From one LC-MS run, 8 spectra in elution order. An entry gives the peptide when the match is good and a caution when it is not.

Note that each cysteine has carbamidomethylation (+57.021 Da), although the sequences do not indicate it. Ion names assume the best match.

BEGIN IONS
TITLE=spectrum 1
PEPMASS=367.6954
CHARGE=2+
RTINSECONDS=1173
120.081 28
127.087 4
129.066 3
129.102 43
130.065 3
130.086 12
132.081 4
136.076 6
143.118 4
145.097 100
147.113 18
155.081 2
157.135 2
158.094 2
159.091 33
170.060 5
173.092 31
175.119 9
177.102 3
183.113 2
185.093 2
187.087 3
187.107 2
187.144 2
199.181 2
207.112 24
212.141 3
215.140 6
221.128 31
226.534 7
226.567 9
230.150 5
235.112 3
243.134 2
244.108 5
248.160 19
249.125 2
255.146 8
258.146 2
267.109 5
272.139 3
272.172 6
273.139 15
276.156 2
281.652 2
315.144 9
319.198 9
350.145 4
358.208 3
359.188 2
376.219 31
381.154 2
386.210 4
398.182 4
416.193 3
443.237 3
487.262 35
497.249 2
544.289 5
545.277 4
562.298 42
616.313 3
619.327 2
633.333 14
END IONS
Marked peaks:
129.07  internal GA
129.10  y1-H2O
130.09  y1-NH3
145.10  a2
147.11  y1
155.08  b2-H2O
159.09  immonium W
173.09  b2
230.15  y2-H2O
244.11  internal WG
248.16  y2
273.14  y5-NH3(2+)
281.65  y5(2+)
315.14  internal AWG
319.20  y3
358.21  y4-H2O
376.22  y4
398.18  b4-H2O
416.19  b4
544.29  y5-H2O
545.28  y5-NH3
562.30  y5
616.31  y6-NH3
633.33  y6
Sequence: TAWGATK [0.95]

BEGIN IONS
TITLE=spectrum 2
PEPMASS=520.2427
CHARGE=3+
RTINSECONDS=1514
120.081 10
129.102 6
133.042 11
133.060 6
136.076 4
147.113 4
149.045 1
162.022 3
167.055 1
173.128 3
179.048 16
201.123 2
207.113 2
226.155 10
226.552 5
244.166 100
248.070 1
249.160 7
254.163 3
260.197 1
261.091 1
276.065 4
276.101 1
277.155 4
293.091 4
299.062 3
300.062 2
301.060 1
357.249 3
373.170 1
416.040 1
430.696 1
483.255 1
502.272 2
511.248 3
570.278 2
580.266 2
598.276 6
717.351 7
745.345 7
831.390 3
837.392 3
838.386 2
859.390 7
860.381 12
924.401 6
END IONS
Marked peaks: none made
Sequence: not identified

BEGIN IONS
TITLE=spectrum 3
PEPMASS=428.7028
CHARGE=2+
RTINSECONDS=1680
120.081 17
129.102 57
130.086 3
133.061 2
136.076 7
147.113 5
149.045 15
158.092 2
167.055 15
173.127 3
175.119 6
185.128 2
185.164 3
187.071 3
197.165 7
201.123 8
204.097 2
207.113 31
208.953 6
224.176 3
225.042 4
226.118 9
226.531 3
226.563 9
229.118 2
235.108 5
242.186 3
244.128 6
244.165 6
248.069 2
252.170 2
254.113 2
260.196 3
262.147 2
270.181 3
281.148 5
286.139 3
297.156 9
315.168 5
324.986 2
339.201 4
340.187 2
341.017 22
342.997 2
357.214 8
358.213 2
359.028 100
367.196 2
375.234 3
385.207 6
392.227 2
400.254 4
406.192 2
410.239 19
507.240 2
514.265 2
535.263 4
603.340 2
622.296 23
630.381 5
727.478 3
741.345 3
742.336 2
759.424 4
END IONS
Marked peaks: none made
Sequence: no reliable match

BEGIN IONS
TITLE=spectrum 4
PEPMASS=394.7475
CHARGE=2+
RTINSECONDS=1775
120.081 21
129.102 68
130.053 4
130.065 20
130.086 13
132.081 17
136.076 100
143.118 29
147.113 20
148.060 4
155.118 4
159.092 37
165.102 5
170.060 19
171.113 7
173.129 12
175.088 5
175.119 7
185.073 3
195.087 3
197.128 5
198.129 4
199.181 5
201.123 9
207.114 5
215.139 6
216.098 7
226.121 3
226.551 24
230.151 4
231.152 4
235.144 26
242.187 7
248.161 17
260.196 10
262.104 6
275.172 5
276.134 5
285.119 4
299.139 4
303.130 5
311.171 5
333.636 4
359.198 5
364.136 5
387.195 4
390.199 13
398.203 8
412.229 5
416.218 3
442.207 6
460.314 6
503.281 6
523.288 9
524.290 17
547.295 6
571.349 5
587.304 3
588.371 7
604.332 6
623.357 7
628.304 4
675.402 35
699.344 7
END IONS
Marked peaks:
129.10  y1-H2O
130.09  y1-NH3
147.11  y1
173.13  a2
201.12  b2
242.19  y2-H2O
260.20  y2
311.17  b3-H2O
398.20  b4-H2O
416.22  b4
460.31  y4
571.35  y5-NH3
588.37  y5
675.40  y6
Sequence: LSQSIIK [0.95]

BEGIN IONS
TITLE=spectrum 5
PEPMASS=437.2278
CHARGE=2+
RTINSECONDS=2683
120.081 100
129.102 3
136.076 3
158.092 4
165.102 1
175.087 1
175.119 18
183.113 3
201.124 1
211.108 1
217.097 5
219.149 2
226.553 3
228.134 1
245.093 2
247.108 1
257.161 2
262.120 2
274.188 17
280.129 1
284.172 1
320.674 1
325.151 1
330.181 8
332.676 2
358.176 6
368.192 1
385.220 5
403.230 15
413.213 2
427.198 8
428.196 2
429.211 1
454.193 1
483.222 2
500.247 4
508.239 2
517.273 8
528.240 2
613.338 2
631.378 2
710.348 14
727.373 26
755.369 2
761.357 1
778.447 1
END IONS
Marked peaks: none made
Sequence: unknown

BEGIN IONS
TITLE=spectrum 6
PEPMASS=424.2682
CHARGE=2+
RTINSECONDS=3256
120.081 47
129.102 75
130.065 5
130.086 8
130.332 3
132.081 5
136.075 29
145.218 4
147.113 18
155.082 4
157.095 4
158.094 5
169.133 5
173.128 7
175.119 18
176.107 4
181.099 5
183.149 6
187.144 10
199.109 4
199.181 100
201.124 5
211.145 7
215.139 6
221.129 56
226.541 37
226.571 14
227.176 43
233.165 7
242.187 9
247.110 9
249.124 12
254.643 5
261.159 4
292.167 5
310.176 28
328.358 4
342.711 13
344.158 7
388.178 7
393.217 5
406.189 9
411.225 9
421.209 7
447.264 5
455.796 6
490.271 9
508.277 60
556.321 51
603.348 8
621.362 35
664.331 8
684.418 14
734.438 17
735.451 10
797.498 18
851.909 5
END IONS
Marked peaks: none made
Sequence: unknown

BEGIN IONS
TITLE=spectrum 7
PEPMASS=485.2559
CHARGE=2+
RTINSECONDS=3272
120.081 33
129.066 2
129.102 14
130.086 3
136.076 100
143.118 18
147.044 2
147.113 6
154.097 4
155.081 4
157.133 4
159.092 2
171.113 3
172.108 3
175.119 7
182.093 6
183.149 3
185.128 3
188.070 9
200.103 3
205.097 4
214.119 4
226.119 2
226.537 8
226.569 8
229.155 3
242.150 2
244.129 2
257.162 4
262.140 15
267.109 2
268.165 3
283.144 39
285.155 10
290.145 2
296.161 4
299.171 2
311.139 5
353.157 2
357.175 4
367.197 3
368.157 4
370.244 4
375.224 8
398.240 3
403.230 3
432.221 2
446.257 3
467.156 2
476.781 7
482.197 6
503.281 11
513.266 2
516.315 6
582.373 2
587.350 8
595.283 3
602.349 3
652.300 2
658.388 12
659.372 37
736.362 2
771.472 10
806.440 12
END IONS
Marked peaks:
120.08  immonium F
129.10  y1-H2O
130.09  y1-NH3
136.08  immonium Y
147.11  y1
214.12  b2
244.13  y2-H2O
257.16  a3
262.14  y2
285.16  b3
370.24  a4
398.24  b4
Sequence: NVAIYFDK [0.45]
Probably co-isolated: QAIAALIDR (2+, m/z 485.79): y1 175.12, b2 200.10, y2 290.15, y3 403.23, y4 516.32, y5 587.35, y6 658.39, y7 771.47

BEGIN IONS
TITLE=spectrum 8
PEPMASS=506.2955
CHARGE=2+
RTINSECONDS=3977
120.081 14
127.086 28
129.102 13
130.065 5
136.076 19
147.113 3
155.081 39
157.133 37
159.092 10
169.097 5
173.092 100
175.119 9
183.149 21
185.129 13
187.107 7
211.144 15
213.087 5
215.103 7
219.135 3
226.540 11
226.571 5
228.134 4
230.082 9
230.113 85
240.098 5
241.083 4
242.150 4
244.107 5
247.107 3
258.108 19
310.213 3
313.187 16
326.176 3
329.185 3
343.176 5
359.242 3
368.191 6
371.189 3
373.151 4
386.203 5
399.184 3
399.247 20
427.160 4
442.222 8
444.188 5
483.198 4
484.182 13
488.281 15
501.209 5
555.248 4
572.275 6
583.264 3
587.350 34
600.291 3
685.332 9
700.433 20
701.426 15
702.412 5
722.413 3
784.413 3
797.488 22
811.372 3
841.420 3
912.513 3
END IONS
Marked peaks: none made
Sequence: no reliable match

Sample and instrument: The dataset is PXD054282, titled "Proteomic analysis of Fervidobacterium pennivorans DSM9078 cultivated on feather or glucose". The sample originates from Fervidobacterium pennivorans DSM 9078. Proteins were proteolysed with trypsin. For these measurements the instrument was Orbitrap Exploris 480.